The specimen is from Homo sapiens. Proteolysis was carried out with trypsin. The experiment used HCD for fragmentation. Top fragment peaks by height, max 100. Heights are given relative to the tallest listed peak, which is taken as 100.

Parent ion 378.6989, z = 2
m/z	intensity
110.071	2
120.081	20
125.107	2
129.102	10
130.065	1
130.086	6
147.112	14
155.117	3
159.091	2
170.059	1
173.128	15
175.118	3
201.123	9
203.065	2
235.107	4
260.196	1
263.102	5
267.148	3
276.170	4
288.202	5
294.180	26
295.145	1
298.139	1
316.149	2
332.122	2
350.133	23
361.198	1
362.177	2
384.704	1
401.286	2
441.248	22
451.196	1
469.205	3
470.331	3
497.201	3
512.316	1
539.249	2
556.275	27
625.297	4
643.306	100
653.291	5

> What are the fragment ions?
y1 +K at 147.11 | y2 +F at 294.18 | y3 +F at 441.25 | y4 +D at 556.28 | y5 +S at 643.31 | b2 +LS at 201.12 | b3 +D at 316.15 | y1-H2O at 129.10 | y1-NH3 at 130.09 | y2-H2O at 276.17 | y4-NH3 at 539.25 | y5-H2O at 625.30 | b3-H2O at 298.14 | a2 at 173.13 | int SD at 203.07 | int DF-CO at 235.11 | int DF at 263.10 | int FF-CO at 267.15 | int FF at 295.15 | int SDF-H2O at 332.12 | int SDF at 350.13 | int SDFF at 497.20 | imm(F) at 120.08

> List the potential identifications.
  LSDFFK (prob. 95%)

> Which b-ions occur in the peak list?
b2 and b3.

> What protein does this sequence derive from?
FACT complex subunit SSRP1 (SSRP1, Q08945), residues 85 to 90; it is shared, with other genes numbering 1.

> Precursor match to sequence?
m/z (calc) = 378.7000; error = -2.8 ppm.